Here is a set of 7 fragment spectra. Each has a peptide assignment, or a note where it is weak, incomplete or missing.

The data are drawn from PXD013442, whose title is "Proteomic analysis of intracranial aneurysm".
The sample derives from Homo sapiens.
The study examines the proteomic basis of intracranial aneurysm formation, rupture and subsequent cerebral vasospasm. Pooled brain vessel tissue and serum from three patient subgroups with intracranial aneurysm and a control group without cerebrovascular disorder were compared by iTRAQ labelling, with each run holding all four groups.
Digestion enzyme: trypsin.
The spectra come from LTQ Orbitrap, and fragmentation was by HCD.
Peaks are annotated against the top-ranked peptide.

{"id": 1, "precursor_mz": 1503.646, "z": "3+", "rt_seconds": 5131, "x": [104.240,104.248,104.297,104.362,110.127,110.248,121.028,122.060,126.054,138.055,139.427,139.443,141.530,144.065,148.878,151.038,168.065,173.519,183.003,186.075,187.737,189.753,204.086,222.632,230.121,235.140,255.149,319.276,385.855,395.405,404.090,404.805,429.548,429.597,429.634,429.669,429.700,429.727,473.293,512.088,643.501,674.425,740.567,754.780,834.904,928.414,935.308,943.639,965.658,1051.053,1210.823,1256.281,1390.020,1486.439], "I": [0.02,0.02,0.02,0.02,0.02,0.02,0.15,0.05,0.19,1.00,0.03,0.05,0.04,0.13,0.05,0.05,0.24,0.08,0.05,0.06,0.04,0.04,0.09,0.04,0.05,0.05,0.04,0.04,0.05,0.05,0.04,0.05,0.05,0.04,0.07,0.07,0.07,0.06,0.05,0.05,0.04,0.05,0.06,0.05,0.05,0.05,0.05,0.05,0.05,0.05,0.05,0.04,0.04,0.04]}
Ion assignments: no ion series assigned
Putative peptide: no confident match

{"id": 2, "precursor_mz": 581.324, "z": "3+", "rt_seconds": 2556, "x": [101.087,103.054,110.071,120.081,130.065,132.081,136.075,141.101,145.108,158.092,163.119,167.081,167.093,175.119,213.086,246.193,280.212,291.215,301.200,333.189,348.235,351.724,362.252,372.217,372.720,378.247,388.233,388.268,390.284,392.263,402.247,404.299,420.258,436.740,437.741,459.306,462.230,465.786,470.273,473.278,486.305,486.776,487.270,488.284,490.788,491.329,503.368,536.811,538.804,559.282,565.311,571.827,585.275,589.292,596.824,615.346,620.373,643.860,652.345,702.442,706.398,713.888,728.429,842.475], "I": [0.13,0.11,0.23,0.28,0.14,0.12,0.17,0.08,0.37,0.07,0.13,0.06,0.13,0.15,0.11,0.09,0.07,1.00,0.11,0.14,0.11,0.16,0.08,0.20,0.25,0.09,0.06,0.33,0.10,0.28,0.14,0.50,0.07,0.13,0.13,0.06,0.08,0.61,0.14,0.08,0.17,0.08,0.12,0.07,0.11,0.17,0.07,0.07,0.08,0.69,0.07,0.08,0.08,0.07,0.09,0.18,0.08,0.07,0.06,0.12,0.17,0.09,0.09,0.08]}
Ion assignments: no ion series assigned
Putative peptide: unknown

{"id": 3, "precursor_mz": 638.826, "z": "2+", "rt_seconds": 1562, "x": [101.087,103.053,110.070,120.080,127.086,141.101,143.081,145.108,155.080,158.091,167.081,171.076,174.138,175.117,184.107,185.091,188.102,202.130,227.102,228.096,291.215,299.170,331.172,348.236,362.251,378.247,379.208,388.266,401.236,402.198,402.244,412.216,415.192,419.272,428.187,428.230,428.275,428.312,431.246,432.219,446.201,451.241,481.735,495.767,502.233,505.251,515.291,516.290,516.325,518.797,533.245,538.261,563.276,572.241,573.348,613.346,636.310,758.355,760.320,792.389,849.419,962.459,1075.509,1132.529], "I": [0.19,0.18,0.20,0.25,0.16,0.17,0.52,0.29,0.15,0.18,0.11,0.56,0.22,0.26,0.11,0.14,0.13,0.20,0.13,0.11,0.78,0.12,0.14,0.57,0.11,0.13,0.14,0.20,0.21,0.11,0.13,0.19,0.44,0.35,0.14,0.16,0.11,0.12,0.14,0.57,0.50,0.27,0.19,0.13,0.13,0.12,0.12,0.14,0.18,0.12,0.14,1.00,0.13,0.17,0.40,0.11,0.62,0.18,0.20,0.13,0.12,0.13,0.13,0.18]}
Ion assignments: 291.215 is y1 +K[iTRAQ4plex], 419.272 is y2 +Q, 516.325 is y3 +P, 1075.509 is y7, 538.261 is y7 2+, 202.130 is b1 +[iTRAQ4plex]-G, 331.172 is b2 +E, 402.244 is y2-NH3, 613.346 is y4-H2O, 174.138 is a1, 432.219 is a3, 145.108 is whole tag
Putative peptide: [iTRAQ4plex]-GEEWDPQK[iTRAQ4plex]
Assignment confidence: tentative
Close rivals: none

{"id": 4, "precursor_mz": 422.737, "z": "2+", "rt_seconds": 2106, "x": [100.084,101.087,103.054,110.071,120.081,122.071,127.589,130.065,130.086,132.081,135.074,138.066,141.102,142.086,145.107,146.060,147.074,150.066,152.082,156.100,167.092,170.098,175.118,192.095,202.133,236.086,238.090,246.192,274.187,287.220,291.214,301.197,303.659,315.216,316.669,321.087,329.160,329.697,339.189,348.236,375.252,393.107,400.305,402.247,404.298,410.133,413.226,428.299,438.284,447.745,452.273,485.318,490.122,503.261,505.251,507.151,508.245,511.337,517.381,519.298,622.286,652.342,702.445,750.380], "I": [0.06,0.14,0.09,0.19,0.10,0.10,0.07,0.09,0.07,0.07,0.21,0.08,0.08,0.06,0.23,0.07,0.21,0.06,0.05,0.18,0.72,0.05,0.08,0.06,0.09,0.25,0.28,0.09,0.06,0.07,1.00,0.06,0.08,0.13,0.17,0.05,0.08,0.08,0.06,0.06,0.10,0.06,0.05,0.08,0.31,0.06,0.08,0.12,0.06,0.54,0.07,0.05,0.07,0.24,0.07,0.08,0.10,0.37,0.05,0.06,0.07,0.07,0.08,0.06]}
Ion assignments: no ion series assigned
Putative peptide: unassigned

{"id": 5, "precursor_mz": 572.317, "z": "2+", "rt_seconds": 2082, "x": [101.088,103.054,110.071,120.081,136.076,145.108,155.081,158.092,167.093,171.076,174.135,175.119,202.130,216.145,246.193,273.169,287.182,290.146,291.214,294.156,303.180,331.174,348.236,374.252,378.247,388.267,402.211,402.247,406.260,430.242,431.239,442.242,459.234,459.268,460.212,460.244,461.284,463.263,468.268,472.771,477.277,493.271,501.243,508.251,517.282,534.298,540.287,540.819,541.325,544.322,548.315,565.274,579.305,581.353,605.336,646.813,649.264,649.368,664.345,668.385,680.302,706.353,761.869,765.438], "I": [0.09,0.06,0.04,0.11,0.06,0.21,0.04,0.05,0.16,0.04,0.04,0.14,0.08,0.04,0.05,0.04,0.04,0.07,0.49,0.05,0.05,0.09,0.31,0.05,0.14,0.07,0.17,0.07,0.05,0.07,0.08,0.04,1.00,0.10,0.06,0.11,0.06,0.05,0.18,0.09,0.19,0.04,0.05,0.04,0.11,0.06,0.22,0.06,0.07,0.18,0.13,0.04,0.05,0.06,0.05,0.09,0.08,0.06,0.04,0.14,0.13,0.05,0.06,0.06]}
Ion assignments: no ion series assigned
Putative peptide: not identified

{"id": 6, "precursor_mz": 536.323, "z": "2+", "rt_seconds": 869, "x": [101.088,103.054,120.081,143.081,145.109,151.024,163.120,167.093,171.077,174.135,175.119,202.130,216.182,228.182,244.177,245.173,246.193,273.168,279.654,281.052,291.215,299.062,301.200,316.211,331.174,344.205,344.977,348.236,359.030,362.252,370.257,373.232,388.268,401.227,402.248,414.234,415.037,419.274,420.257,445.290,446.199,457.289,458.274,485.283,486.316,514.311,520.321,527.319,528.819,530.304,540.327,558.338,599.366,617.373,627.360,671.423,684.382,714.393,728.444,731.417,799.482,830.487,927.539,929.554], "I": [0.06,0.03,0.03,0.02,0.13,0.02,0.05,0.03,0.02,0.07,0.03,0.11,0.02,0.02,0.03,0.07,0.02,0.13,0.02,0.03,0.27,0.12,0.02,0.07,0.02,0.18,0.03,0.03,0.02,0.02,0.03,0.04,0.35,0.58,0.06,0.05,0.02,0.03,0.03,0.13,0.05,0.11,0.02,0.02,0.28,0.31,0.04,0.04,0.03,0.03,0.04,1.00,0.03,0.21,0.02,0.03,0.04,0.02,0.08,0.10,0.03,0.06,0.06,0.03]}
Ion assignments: no ion series assigned
Putative peptide: not identified

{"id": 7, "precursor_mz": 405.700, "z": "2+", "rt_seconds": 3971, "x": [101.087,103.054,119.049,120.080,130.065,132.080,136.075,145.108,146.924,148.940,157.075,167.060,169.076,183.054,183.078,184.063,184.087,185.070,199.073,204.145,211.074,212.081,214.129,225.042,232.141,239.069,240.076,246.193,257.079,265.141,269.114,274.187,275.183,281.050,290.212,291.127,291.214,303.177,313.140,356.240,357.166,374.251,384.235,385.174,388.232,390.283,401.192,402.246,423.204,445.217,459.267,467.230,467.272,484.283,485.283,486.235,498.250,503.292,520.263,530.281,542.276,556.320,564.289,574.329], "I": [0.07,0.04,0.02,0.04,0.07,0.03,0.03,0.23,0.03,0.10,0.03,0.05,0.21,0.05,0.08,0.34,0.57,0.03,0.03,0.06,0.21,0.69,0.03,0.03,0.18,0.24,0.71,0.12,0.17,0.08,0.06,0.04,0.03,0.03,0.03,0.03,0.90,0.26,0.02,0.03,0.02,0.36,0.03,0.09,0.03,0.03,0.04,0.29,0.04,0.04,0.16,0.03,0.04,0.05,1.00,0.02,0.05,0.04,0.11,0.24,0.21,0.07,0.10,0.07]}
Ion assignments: no ion series assigned
Putative peptide: unknown